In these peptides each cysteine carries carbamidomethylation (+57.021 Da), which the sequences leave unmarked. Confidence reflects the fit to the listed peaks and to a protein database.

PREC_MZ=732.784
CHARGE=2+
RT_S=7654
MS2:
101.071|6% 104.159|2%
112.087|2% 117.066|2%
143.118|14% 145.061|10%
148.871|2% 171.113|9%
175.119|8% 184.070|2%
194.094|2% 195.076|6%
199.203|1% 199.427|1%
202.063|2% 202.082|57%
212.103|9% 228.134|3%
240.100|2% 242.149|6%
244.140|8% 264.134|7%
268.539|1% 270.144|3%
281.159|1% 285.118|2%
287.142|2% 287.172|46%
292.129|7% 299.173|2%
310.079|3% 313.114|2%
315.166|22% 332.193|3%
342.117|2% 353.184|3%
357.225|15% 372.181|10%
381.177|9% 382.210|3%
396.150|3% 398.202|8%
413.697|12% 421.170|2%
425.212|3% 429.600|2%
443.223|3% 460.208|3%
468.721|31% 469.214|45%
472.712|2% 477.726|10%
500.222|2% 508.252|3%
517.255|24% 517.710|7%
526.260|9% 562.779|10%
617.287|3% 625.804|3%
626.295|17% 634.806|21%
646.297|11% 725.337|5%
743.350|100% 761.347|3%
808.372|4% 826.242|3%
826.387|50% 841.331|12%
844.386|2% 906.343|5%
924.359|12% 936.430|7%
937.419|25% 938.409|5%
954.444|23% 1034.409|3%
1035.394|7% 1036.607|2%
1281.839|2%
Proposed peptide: SGGLQT(ph)PECLS(ph)R
Estimated probability: 0.99
Mods: phosphorylation on T6 and phosphorylation on S11
Calculated mass: 1463.5517 Da
Explained intensity: 46%
Source protein: Forkhead box protein K1 (FOXK1, P85037)
Location: 431-442
Precursor neutral mass: 1463.553 Da
Identified fragments: Q immonium at 101.071, R-NH3 immonium at 112.087, a(2)+ at 117.066, b(2)+ at 145.061, y(1)+ at 175.119, b(3)-H2O+ at 184.070, b(3)+ at 202.082, internal-GGL at 228.134, y(2)-H3PO4+ at 244.140, a(4)+ at 287.172, internal-GLQ at 299.173, b(4)+ at 315.166, y(2)+ at 342.117, y(3)-H3PO4+ at 357.225, y(6)-H3PO4++ at 372.181, y(6)++ at 421.170, b(5)-H2O+ at 425.212, b(5)+ at 443.223, y(4)-H3PO4+ at 517.255, b(6)-H3PO4+ at 526.260, y(5)-H3PO4+ at 646.297, y(6)-H3PO4+ at 743.350, y(6)+ at 841.331, y(7)-H3PO4+ at 924.359

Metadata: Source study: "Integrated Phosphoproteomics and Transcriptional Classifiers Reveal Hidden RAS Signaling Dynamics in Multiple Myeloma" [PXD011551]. The origin of the sample is Homo sapiens. The sample: health: multiple myeloma; strain: AMO-1; extract: phosphopeptide enrichment (Fe3+-IMAC). Enzyme used for proteolysis: trypsin. How were the spectra acquired? On Q Exactive Plus, using HCD.